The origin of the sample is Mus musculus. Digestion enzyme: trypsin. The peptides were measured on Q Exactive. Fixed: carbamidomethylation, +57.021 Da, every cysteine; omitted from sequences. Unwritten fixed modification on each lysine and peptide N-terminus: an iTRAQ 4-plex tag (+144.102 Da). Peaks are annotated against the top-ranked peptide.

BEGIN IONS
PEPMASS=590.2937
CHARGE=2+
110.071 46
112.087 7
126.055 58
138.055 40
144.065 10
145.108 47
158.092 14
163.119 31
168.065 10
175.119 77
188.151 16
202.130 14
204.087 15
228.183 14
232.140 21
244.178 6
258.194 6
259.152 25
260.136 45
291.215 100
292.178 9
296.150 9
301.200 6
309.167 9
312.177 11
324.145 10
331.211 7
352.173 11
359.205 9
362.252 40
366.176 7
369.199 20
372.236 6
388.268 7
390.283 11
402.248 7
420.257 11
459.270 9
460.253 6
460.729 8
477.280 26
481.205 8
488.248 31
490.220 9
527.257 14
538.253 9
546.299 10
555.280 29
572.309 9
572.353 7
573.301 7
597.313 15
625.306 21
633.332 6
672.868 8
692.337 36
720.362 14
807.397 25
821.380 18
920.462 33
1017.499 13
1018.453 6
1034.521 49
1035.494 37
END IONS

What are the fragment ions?
- 175.119: y1
- 145.108: intact tag
- 110.071: Imm-H
- 260.136: b1
- 692.337: y5
- 488.248: b3
- 555.280: y4
- 625.306: b4
- 232.140: y2
- 369.199: y3
- 821.380: y6
- 597.313: a4
- 158.092: y1-17
- 352.173: y3-17
- 359.205: b2
- 538.253: y4-17
- 460.729: y7^2
- 331.211: a2
- 366.176: int VEH
- 112.087: Imm-R-17
- 460.253: a3

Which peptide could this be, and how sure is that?
DVEHWHGR, firm

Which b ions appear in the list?
b1, b2, b3 and b4.